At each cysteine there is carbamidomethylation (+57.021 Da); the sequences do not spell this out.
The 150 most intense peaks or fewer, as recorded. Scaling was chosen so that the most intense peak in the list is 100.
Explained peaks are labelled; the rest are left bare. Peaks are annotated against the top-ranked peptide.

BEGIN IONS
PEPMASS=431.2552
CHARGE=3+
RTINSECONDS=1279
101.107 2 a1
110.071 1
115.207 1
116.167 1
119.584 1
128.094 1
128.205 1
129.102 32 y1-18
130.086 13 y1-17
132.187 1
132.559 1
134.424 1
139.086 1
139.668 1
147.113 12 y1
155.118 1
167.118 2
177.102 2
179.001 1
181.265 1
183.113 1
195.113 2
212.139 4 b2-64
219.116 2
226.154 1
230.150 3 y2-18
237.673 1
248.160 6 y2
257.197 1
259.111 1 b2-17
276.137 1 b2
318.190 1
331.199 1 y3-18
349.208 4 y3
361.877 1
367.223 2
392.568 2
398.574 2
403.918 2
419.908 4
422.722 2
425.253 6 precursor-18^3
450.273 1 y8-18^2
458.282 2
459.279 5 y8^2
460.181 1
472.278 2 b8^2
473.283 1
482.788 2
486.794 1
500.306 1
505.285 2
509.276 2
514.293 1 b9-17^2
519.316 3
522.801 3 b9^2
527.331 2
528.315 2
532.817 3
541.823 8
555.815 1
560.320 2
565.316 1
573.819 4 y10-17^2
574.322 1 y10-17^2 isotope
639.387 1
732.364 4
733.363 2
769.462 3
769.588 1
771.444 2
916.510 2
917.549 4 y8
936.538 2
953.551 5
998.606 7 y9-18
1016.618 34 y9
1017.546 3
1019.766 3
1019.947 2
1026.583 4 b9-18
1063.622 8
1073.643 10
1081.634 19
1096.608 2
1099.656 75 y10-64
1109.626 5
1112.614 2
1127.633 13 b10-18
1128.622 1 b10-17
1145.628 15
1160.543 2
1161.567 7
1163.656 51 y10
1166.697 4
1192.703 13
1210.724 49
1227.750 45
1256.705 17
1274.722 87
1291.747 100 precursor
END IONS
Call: KM[+15.9949]VNGRKITTK
Confidence: 0.99
PTMs: oxidation on M2
Formula: C54H102N18O16S
Theoretical neutral mass: 1290.7442 Da
Precursor error: -0.3 ppm
Matched intensity: 50%
Backbone bonds with an ion: 6 of 10
Neutral mass: 1290.744 Da

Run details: Organism(s): Homo sapiens. No digest: the peptides were measured without adding a protease. What were the spectra measured on? Orbitrap Fusion Lumos.